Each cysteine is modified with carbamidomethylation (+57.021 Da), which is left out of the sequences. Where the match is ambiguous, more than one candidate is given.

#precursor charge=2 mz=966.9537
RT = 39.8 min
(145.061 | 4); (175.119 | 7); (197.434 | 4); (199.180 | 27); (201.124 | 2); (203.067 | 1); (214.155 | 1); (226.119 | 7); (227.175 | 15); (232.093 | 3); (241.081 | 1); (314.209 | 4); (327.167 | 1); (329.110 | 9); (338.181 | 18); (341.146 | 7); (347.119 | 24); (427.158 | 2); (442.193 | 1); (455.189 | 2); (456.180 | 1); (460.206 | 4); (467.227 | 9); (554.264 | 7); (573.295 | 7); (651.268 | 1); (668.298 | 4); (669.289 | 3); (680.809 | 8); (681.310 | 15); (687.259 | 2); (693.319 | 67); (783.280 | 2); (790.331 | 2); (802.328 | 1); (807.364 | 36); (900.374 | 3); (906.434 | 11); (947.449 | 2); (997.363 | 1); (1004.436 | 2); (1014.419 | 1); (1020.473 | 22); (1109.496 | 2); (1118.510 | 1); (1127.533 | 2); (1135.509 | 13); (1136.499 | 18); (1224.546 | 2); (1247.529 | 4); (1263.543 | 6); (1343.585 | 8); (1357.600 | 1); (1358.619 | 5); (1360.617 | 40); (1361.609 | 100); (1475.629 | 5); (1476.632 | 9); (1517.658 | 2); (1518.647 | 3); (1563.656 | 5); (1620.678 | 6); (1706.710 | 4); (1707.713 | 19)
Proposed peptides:
  LISGSDPQDNVNPEEYR [99%]
Modified residues: none
Chemical formula: C81H125N23O32
Theoretical neutral mass: 1931.8861 Da
Cleavages seen: 13 of 16
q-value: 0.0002
Protein match: WSC domain-containing protein (SMACR_04850, A0A8S8ZXU5)
Marked peaks: 175.119 is y1, 338.181 is y2, 467.227 is y3, 693.319 is y5, 807.364 is y6, 906.434 is y7, 1020.473 is y8, 1135.509 is y9, 1263.543 is y10, 1360.617 is y11, 680.809 is y11++, 1475.629 is y12, 1706.710 is y15, 227.175 is b2, 314.209 is b3, 573.295 is b6, 790.331 is y6-NH3, 1343.585 is y11-NH3, 1109.496 is b11-NH3, 199.180 is a2, 145.061 is internal SG, 201.124 is internal IS, 203.067 is internal SD, 226.119 is internal PQ, 232.093 is internal SGS, 341.146 is internal DPQ, 347.119 is internal SGSD, 455.189 is internal PQDN, 668.298 is internal PQDNVN, 1476.632 is y12 iso1

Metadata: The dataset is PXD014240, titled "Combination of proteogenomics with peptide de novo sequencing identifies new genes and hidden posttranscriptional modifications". The sample comes from Sordaria macrospora. Recorded for this sample: strain: R19027 (wild type); genotype: wild type; genome: PRJNA391581; material: mycelium; time: 7 days; medium: BMM liquid medium; method: trypsin digestion, pH 8. Protease: trypsin.